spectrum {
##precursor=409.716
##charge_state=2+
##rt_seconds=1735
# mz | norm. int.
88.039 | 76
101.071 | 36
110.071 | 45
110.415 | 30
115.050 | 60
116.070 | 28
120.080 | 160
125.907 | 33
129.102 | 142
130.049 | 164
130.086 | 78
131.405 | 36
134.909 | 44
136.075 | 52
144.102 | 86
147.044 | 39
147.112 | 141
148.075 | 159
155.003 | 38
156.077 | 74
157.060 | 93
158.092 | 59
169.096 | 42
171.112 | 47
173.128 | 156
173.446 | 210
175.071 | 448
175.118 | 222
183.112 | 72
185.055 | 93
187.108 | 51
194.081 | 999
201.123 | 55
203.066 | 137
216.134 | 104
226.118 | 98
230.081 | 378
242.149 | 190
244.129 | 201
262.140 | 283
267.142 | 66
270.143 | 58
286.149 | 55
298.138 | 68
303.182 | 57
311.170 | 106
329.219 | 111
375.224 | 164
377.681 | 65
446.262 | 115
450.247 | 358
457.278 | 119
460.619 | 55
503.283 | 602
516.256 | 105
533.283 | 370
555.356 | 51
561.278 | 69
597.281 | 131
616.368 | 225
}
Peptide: DSLGALS(fo)K
Certainty: 0.90
Formula: C34H59N9O14; Intensity explained: 35%; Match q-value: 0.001; Measured neutral mass: 817.417 Da; Residues the ladder does not order: D1-S2
Peak assignments:
y1 147.112
y2 262.140
y3 375.224
y4 446.262
y5 503.283
y6 616.368
b2 203.066
y1-H2O 129.102
y1-NH3 130.086
y2-H2O 244.129
b2-H2O 185.055
b3-H2O 298.138
a1 88.039
a2 175.071
int LGA 242.149

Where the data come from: This one is from Saccharomyces cerevisiae. Sample conditions: strain: BY4741; material: cell lysate; genotype: Asc1-3xFLAG tagged; treatment: heat shock 42°C; time: 1 h; medium: YPD; extract: anti-FLAG immunoprecipitation. The protease here was trypsin. Spectra were acquired on Orbitrap Fusion.